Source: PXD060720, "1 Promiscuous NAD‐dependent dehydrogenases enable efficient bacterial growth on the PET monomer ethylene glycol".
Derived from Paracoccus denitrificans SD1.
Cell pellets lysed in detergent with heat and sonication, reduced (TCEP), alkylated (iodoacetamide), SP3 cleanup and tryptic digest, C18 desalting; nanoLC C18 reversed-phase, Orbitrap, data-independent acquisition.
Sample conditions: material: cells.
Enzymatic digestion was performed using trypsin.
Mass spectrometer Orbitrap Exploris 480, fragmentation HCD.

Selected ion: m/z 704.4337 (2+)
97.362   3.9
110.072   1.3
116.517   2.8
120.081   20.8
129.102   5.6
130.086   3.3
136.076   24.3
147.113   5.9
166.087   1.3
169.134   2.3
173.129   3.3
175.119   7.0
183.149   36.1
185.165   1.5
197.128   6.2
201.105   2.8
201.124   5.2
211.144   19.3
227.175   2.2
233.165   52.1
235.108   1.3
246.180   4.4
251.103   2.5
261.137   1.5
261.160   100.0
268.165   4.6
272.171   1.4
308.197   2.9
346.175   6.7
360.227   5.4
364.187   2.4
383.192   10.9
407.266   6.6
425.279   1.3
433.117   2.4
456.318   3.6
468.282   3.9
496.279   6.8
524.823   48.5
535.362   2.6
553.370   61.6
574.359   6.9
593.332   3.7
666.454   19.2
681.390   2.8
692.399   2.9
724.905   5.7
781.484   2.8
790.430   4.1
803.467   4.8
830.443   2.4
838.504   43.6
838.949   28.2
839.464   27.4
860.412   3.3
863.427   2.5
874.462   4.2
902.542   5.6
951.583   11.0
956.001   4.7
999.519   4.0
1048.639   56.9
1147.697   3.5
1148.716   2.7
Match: IFVPIGDIPPLVK, 99%
Calculated mass: 1406.8537 Da
Precursor mass error: -0.6 ppm
Explained intensity: 75%
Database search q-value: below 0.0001
Protein: Penicillin-binding protein 1A (Pden_1816, A1B319)
Residues: 72-84
Species: Paracoccus denitrificans
Neutral mass: 1406.853 Da
Residues the ladder does not order: I1-F2, P10-L11
Peak labels: 261.160 -> b2 | 553.370 -> y5 | 1048.639 -> y10 | 233.165 -> a2 | 524.823 -> y10^2+ | 838.504 -> y8 | 183.149 -> internal PI-CO | 120.081 -> immonium F | 211.144 -> internal PI | 666.454 -> y6 | 951.583 -> y9 | 383.192 -> internal PIGD | 574.359 -> y11^2+ | 496.279 -> internal PIGDI | 407.266 -> internal PPLV | 197.128 -> internal VP | 147.113 -> y1 | 129.102 -> y1-H2O | 360.227 -> b3 | 268.165 -> internal PIG | 246.180 -> y2 | 593.332 -> internal PIGDIP | 456.318 -> y4 | 1147.697 -> y11 | 130.086 -> y1-NH3 | 308.197 -> internal IPP | 781.484 -> y7 | 169.134 -> internal VP-CO